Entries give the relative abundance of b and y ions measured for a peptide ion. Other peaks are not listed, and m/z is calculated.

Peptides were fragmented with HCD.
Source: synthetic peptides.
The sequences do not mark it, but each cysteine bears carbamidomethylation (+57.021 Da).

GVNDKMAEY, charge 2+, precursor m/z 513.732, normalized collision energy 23
136.07 16 imm. Y
157.10 34 b2
182.08 89 y1
271.14 5 b3
311.12 9 y2
358.67 2 b7++
382.16 2 y3
386.17 4 b4
423.19 6 b8++
435.69 14 y7++
485.22 3 y8++
641.30 6 y5
645.30 8 b6
716.34 33 b7
756.32 14 y6
845.38 95 b8
870.37 100 y7

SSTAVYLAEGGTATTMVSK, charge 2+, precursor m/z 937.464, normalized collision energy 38
147.11 28 y1
234.14 84 y2
276.12 14 b3
333.21 33 y3
347.16 100 b4
446.22 37 b5
464.25 39 y4
565.30 54 y5
666.35 54 y6
737.39 14 y7
895.46 9 y9
952.48 61 y10
1081.52 16 y11
1152.56 42 y12
1265.64 30 y13
1428.70 21 y14

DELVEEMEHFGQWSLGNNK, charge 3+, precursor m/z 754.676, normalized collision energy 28
147.11 7 y1
245.08 93 b2
261.16 4 y2
358.16 66 b3
375.20 2 y3
409.71 2 y7++
432.22 16 y4
457.23 15 b4
545.30 7 y5
586.27 3 b5
632.34 16 y6
644.32 8 y11++
708.84 6 y12++
715.31 2 b6
774.36 15 y13++
818.42 11 y7
838.88 23 y14++
903.40 100 y15++
944.41 6 b16++
946.47 2 y8
952.93 77 y16++
1003.50 8 y9
1009.48 35 y17++
1150.56 5 y10
1287.62 2 y11